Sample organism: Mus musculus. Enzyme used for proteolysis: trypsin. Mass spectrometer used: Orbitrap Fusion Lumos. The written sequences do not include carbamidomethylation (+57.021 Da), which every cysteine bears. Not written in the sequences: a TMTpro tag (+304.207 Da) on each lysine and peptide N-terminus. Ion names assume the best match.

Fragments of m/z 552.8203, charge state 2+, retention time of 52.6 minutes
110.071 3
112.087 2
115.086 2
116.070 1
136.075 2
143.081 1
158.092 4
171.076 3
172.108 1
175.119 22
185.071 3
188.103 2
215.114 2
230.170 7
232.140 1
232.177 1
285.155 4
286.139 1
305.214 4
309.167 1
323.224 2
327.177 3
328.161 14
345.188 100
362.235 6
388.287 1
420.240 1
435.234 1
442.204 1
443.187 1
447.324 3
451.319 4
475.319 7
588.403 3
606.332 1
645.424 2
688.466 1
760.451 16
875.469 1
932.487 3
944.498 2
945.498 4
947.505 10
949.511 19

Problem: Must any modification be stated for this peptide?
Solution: Yes. On the peptide: oxidation on P6.

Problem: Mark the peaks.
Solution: {"175.119": "y1", "232.140": "y2", "345.188": "y3", "362.235": "b1", "475.319": "b2", "588.403": "b3", "645.424": "b4", "760.451": "b5", "158.092": "y1-17", "215.114": "y2-17", "327.177": "y3-18", "328.161": "y3-17", "442.204": "y4-18", "443.187": "y4-17", "447.324": "a2", "143.081": "internal P(+15.99)G-28", "171.076": "internal P(+15.99)G", "286.139": "internal LGD", "112.087": "immonium R-17", "305.214": "tag ion"}

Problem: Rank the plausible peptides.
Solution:
  GILGDP(+15.99)GR | 90%

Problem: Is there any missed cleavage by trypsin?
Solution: Zero.

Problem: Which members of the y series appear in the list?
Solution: y1, y2 and y3.

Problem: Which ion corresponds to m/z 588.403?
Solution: m/z: 588.403 | Ion: b3 | Description: the first 3 residues (GIL), charge 1+

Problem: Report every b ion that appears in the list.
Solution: b1, b2, b3, b4 and b5.